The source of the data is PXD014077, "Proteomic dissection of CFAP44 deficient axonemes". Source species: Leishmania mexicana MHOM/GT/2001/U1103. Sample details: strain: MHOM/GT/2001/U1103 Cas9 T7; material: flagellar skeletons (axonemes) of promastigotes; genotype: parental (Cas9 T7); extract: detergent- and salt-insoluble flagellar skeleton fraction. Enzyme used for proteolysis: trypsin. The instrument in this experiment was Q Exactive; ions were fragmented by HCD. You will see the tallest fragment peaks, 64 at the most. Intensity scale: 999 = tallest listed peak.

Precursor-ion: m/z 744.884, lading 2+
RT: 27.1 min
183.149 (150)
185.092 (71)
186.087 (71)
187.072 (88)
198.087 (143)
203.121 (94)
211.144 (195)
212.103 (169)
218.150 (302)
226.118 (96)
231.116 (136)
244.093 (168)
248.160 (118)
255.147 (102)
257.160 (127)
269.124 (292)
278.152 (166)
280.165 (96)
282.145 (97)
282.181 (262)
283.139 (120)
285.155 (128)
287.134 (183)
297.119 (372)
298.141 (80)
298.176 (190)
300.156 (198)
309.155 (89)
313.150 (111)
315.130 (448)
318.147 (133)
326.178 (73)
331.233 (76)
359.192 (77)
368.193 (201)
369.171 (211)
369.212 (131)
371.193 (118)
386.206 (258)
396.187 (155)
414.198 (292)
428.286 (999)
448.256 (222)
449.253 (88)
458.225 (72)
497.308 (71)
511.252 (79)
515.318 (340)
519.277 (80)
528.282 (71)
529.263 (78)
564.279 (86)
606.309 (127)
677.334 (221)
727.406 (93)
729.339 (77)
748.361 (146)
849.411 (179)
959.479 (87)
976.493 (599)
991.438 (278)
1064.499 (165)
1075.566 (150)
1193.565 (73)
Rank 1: EGGAVVPTTASAAETK (99%)
Calculated mass: 1487.7468 Da | Explained intensity: 38% | Bonds covered: 8 of 15 | Precursor neutral mass: 1487.753 Da | Residues the ladder does not order: E1-G2, P7-A10, A12-E14, T15-K16
Assigned peaks:
ion	m/z
internal GGA	186.087
b2	187.072
b3	244.093
y2	248.160
internal VPT-H2O	280.165
internal PTT-H2O	282.145
internal GGAV	285.155
a4	287.134
b4-H2O	297.119
internal VPT	298.176
internal PTT	300.156
b4	315.130
y3-H2O	359.192
internal PTTA	371.193
a5	386.206
b5-H2O	396.187
b5	414.198
internal PTTAS	458.225
y5	519.277
internal PTTASA	529.263
y6	606.309
y10	976.493
y11	1075.566